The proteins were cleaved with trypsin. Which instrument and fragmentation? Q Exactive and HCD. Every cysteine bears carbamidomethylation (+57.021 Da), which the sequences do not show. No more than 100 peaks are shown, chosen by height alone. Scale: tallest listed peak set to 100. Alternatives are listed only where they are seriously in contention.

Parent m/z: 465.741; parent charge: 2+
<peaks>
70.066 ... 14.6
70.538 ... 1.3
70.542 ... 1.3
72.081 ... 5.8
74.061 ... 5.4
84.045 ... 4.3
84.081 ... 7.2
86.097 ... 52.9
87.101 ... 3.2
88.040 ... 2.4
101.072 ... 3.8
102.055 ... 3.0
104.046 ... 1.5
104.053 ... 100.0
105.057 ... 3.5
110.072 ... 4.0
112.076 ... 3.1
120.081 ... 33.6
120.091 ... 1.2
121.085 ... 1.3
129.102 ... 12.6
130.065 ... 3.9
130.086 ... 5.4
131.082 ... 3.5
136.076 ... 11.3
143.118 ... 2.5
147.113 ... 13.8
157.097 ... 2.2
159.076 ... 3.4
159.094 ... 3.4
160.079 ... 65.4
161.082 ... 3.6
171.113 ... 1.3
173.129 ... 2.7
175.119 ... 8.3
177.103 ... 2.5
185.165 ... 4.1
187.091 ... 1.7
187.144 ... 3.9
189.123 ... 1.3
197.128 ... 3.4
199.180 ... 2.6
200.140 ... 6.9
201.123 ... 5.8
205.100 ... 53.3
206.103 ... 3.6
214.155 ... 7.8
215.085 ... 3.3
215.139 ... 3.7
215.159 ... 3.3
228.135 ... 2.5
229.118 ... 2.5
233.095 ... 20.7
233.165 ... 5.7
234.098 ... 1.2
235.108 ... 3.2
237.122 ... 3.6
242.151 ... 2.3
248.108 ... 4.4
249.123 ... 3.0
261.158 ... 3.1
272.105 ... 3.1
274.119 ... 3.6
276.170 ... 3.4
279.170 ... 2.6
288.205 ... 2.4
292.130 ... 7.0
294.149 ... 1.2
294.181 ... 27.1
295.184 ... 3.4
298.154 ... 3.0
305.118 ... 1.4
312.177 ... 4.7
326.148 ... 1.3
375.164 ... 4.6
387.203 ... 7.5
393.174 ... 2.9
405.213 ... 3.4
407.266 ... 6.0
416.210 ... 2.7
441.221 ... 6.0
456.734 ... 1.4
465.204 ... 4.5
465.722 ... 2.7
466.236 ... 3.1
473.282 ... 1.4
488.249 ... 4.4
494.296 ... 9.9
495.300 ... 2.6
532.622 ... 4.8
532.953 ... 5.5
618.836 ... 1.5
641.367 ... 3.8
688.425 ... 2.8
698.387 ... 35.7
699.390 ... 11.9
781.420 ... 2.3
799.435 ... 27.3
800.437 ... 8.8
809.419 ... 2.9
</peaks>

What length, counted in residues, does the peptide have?
It contains 8 residues.

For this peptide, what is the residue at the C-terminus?
Lysine, written K.

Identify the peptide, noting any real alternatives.
MTGFSIFK (0.99)

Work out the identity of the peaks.
- y1, 147.113
- y2, 294.181
- y3, 407.266
- y4, 494.296
- y5, 641.367
- y6, 698.387
- y7, 799.435
- b2, 233.095
- y1-18, 129.102
- y1-17, 130.086
- y2-18, 276.170
- y7-18, 781.420
- b2-18, 215.085
- b3-18, 272.105
- a2, 205.100
- precursor-18^2, 456.734
- int TG-28, 131.082
- int TG, 159.076
- int SI-28, 173.129
- int SI, 201.123
- int IF-28, 233.165
- int FS, 235.108
- int IF, 261.158
- int GFS-18, 274.119
- int GFS, 292.130
- int TGFS, 393.174
- int GFSI, 405.213
- immonium T, 74.061
- immonium K-17, 84.081
- immonium L/I, 86.097
- immonium M, 104.053
- immonium F, 120.081
- immonium L/I iso1, 87.101
- immonium M iso1, 105.057
- immonium F iso1, 121.085
- a2 iso1, 206.103
- b2 iso1, 234.098
- y2 iso1, 295.184
- y4 iso1, 495.300
- y6 iso1, 699.390
- y7 iso1, 800.437